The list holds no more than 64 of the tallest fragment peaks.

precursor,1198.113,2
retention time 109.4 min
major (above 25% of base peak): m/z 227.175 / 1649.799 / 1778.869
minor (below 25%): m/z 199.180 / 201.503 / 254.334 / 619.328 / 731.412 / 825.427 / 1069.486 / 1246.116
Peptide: LIVYQEPTDGNSFSLSQEVLR, 0.60 / something unlisted, 0.40
Precursor neutral mass: 2394.211 Da
Peak labels:
* 199.18 = a2
* 227.18 = b2
* 731.41 = y6
* 1649.80 = y15
* 1778.87 = y16

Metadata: Derived from Mus musculus. Proteolysis: trypsin. The instrument in this experiment was Orbitrap Exploris 480; ions were fragmented by HCD.